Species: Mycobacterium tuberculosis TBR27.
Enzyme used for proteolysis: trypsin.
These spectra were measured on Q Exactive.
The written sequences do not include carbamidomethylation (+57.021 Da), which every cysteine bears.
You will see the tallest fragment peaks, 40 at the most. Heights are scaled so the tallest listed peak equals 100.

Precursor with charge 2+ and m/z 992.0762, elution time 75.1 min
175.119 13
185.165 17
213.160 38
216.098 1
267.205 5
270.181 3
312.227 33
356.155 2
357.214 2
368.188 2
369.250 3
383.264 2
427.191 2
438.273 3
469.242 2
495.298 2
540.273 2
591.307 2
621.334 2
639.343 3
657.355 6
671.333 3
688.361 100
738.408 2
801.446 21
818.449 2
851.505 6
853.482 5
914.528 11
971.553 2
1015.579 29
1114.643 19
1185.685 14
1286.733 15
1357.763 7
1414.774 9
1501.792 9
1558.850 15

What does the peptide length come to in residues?
20 amino acid residues.

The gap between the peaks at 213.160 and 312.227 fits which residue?
It works out to 99.067, which fits valine (V) (residue mass 99.068).

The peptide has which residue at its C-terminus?
That is arginine (R).

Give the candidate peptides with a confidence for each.
1. IVVIGSGATAVTLIPSLTDR, probability 0.99

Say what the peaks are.
175.119 y1; 591.307 y5; 688.361 y6; 801.446 y7; 914.528 y8; 1015.579 y9; 1114.643 y10; 1185.685 y11; 1286.733 y12; 1357.763 y13; 1414.774 y14; 1558.850 y16; 213.160 b2; 312.227 b3; 671.333 y6-NH3; 851.505 b10-H2O; 185.165 a2; 216.098 internal SGA; 270.181 internal VIG; 357.214 internal VIGS; 369.250 internal VVIG

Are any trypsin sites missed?
No missed sites.

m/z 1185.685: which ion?
The m/z 1185.685 peak is y11, meaning the last 11 residues (AVTLIPSLTDR), charge 1+.